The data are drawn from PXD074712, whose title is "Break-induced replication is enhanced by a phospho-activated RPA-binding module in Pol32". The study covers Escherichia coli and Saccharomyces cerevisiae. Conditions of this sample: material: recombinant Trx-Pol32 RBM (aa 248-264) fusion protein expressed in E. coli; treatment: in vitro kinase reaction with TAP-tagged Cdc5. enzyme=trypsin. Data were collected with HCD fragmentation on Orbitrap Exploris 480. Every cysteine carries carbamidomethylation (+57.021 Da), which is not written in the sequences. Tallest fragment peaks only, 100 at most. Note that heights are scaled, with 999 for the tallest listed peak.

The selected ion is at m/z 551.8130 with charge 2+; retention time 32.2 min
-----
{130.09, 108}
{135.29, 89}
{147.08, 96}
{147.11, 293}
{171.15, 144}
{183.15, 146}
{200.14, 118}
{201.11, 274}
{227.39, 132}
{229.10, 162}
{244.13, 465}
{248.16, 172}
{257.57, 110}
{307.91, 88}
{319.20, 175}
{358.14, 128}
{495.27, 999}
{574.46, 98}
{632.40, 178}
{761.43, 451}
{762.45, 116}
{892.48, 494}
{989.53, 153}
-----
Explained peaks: 147.11 y1 +K, 248.16 y2 +T, 319.20 y3 +A, 632.40 y6 +TVI, 892.48 y8 +ME, 989.53 y9 +P, 495.27 y9^2, 130.09 y1-NH3, 183.15 a2, 201.11 int. PM-CO, 229.10 int. PM
Assignment: LPMETVIATK
Match probability: 99%
PTMs: none
Formula: C49H87N11O15S
Mass error: +1.0 ppm
Matched intensity: 61%
Cleavages seen: 6 of 9
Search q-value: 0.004
Peptide ends: one end was not made by the enzyme